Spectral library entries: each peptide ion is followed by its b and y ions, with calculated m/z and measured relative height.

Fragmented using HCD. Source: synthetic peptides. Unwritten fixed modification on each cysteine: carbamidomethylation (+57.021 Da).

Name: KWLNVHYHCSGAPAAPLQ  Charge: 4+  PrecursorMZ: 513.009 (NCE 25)
147.076; 85 "y1" | 260.160; 8 "y2" | 357.213; 28 "y3" |
428.250; 2 "y4" | 442.545; 1 "b10^3" | 461.552; 5 "b11^3" |
485.231; 16 "b12^3" | 499.287; 3 "y5" | 517.582; 12 "b13^3" |
539.783; 1 "b8^2" | 541.256; 54 "y15^3" | 541.261; 54 "b14^3" |
564.940; 55 "b15^3" | 596.340; 4 "y6" | 597.291; 8 "b16^3" |
634.986; 2 "b17^3" | 663.314; 1 "b10^2" | 691.825; 5 "b11^2" |
727.343; 57 "b12^2" | 778.436; 1 "b6" | 811.381; 53 "y15^2" |
811.388; 53 "b14^2" | 846.907; 100 "b15^2"

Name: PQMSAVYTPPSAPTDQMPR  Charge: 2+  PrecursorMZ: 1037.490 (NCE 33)
175.119; 2 "y1" | 226.119; 57 "b2" | 272.172; 5 "y2" |
357.159; 22 "b3" | 403.212; 2 "y3" | 444.191; 9 "b4" |
515.228; 19 "b5" | 531.271; 31 "y4" | 598.790; 3 "y11^2" |
614.297; 12 "b6" | 646.298; 2 "y5" | 777.360; 5 "b7" |
844.398; 11 "y7" | 878.408; 3 "b8" | 915.435; 4 "y8" |
1002.467; 6 "y9" | 1099.520; 12 "y10" | 1196.573; 100 "y11" |
1297.620; 27 "y12" | 1460.684; 29 "y13" | 1559.752; 8 "y14" |
1630.789; 4 "y15" | 1717.821; 4 "y16" | 1848.862; 2 "y17"

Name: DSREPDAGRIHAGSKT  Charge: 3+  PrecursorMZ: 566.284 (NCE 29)
120.066; 13 "y1" | 248.160; 13 "y2" | 335.193; 3 "y3" |
359.167; 3 "b3" | 392.214; 6 "y4" | 463.251; 10 "y5" |
492.728; 12 "b9^2" | 499.281; 100 "y10^2" | 549.270; 8 "b10^2" |
585.263; 12 "b5" | 600.310; 2 "y6" | 605.320; 12 "y12^2" |
617.800; 45 "b11^2" | 653.318; 25 "b12^2" | 669.842; 3 "y13^2" |
681.829; 46 "b13^2" | 700.290; 83 "b6" | 713.394; 2 "y7" |
725.345; 79 "b14^2" | 789.393; 26 "b15^2"

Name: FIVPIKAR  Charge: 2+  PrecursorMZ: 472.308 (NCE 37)
175.119; 36 "y1" | 261.160; 43 "b2" | 292.698; 31 "y5^2" |
342.232; 4 "y6^2" | 374.251; 13 "y3" | 487.335; 13 "y4" |
584.388; 100 "y5" | 683.456; 31 "y6" | 796.540; 3 "y7"

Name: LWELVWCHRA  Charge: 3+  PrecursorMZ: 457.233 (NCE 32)
192.111; 1 "y3^2" | 246.156; 9 "y2" | 272.126; 1 "y4^2" |
300.171; 13 "b2" | 365.166; 18 "y5^2" | 383.215; 26 "y3" |
414.700; 14 "y6^2" | 429.213; 17 "b3" | 471.242; 7 "y7^2" |
535.764; 6 "y8^2" | 542.297; 1 "b4" | 543.246; 61 "y4" |
628.803; 3 "y9^2" | 729.325; 100 "y5" | 828.393; 41 "y6" |
941.477; 24 "y7" | 1070.520; 8 "y8"

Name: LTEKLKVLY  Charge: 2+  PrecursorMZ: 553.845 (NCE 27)
182.081; 66 "y1" | 215.139; 58 "b2" | 295.165; 72 "y2" |
344.182; 5 "b3" | 357.231; 1 "b6^2" | 382.257; 5 "y6^2" |
394.234; 5 "y3" | 406.766; 24 "b7^2" | 446.779; 25 "y7^2" |
463.308; 90 "b8^2" | 472.277; 9 "b4" | 497.303; 99 "y8^2" |
522.329; 23 "y4" | 585.361; 26 "b5" | 635.413; 26 "y5" |
713.456; 19 "b6" | 763.508; 30 "y6" | 812.524; 100 "b7" |
892.550; 47 "y7" | 925.608; 28 "b8" | 993.598; 17 "y8"

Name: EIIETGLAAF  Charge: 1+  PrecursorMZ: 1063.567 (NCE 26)
166.086; 2 "y1" | 237.123; 2 "y2" | 243.134; 16 "b2" |
308.160; 4 "y3" | 356.218; 13 "b3" | 421.245; 3 "y4" |
478.266; 5 "y5" | 485.261; 18 "b4" | 579.314; 21 "y6" |
586.308; 15 "b5" | 643.330; 74 "b6" | 708.356; 12 "y7" |
756.414; 72 "b7" | 821.440; 8 "y8" | 827.451; 100 "b8" |
898.488; 53 "b9"

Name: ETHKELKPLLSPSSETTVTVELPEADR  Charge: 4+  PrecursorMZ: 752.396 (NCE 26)
175.119; 5 "y1" | 290.146; 1 "y2" | 294.143; 21 "y5^2" |
350.685; 5 "y6^2" | 361.183; 3 "y3" | 368.156; 1 "b3" |
415.206; 1 "y7^2" | 464.740; 3 "y8^2" | 490.226; 3 "y4" |
496.251; 1 "b4" | 515.264; 3 "y9^2" | 538.809; 1 "b9^2" |
587.278; 100 "y5" | 593.316; 2 "b16^3" | 595.351; 2 "b10^2" |
615.322; 15 "y11^2" | 625.294; 1 "b5" | 626.998; 3 "b17^3" |
638.867; 3 "b11^2" | 660.021; 2 "b18^3" | 693.704; 18 "b19^3" |
700.362; 28 "y6" | 726.727; 1 "b20^3" | 730.367; 2 "y13^2" |
730.909; 2 "b13^2" | 738.378; 2 "b6" | 769.741; 4 "b21^3" |
774.425; 2 "b14^2" | 829.405; 47 "y7" | 838.946; 8 "b15^2" |
866.473; 3 "b7" | 880.476; 6 "y24^3" | 889.470; 9 "b16^2" |
906.480; 4 "b25^3" | 928.473; 16 "y8" | 939.994; 17 "b17^2" |
989.528; 16 "b18^2" | 1022.526; 2 "y19^2" | 1029.521; 22 "y9" |
1040.052; 11 "b19^2" | 1089.586; 2 "b20^2" | 1128.589; 2 "y10" |
1154.108; 10 "b21^2" | 1210.650; 3 "b22^2"

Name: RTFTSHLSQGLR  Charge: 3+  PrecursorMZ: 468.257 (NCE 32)
175.119; 12 "y1" | 203.116; 1 "b3^2" | 253.640; 1 "b4^2" |
258.156; 1 "b2" | 280.661; 1 "y5^2" | 288.203; 1 "y2" |
297.156; 1 "b5^2" | 337.203; 1 "y6^2" | 345.224; 10 "y3" |
365.685; 36 "b6^2" | 405.224; 3 "b3" | 405.733; 9 "y7^2" |
422.227; 6 "b7^2" | 449.249; 1 "y8^2" | 465.743; 6 "b8^2" |
473.283; 15 "y4" | 499.773; 1 "y9^2" | 506.272; 7 "b4" |
529.773; 1 "b9^2" | 558.283; 7 "b10^2" | 560.315; 100 "y5" |
573.307; 1 "y10^2" | 593.304; 60 "b5" | 614.825; 1 "b11^2" |
623.831; 1 "y11^2" | 673.399; 49 "y6" | 730.363; 22 "b6" |
810.458; 3 "y7" | 843.447; 1 "b7" | 897.490; 1 "y8" |
930.479; 1 "b8" | 998.538; 1 "y9" | 1145.606; 1 "y10" |
1246.654; 1 "y11"